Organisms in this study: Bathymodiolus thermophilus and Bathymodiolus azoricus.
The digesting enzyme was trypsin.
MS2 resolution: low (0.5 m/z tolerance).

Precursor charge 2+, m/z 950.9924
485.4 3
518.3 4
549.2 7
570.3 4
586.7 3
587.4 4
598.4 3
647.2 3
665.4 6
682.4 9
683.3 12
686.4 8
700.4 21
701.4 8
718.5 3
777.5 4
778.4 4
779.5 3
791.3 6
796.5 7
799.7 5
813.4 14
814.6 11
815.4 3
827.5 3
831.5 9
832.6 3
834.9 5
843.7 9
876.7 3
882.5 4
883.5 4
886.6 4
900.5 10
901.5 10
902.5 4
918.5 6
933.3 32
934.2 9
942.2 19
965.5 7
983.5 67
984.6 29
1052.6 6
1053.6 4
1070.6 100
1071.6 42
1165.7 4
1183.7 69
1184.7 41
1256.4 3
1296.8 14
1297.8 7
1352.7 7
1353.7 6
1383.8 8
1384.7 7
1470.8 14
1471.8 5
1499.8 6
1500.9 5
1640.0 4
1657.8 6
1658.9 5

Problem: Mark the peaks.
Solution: 518.3: b5; 549.2: y5; 587.4: b6-18; 683.3: y13-18^2; 686.4: y6; 700.4: b7-18; 718.5: b7; 813.4: b8-18; 831.5: b8; 832.6: b8+i; 843.7: y16^2; 886.6: y8; 900.5: b9-18; 918.5: b9; 942.2: p-18^2; 965.5: y9-18; 983.5: y9; 984.6: y9+i; 1052.6: y10-18; 1070.6: y10; 1071.6: y10+i; 1165.7: y11-18; 1183.7: y11; 1184.7: y11+i; 1296.8: y12; 1297.8: y12+i; 1352.7: b13; 1353.7: b13+i; 1383.8: y13; 1384.7: y13+i; 1470.8: y14; 1499.8: b14; 1500.9: b14+i; 1640.0: b16-18; 1657.8: b16; 1658.9: b16+i

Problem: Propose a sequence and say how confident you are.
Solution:
- NTSQSSIISPSLHFGTPK | 0.99

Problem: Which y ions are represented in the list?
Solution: y5, y6, y8, y9, y10, y11, y12, y13, y14 and y16.

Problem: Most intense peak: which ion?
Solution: The annotation at m/z 1070.6 is y10, which stands for the last 10 residues (SPSLHFGTPK), charge 1+.

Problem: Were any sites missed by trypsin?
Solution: The peptide contains none.

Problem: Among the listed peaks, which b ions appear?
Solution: b5, b7, b8, b9, b13, b14 and b16.